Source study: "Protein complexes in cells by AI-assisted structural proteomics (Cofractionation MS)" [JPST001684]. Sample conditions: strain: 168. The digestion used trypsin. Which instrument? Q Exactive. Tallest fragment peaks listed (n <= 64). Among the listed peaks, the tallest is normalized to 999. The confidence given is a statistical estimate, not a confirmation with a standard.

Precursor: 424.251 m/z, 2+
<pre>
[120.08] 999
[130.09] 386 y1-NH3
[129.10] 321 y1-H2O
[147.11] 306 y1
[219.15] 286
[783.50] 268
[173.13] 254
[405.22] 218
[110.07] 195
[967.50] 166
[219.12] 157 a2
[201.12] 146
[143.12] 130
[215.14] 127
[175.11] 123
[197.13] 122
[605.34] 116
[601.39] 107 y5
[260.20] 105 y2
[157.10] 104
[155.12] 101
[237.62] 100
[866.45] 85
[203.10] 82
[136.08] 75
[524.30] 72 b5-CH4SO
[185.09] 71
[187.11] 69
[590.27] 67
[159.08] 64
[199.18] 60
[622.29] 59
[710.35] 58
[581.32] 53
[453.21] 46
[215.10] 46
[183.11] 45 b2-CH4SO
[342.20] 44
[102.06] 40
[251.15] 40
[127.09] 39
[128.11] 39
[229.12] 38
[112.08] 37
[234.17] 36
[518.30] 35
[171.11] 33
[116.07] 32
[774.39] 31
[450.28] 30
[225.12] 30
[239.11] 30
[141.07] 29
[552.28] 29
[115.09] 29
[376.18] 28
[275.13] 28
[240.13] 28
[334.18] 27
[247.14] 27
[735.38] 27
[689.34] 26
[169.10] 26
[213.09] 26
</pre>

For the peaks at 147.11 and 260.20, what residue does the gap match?
Observed difference: 113.09. Matching residue: leucine or isoleucine (L/I). Residue mass: 113.08.

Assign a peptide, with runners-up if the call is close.
#1 M(ox)VDIIIK, 95%

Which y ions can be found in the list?
y1, y2 and y5.

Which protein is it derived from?
Pyrimidine-nucleoside phosphorylase (pdp, P39142), residues 3 to 9.

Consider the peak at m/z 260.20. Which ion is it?
The signal at m/z 260.20 corresponds to y2, namely the last 2 residues (IK), charge 1+.

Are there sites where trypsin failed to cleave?
It has none.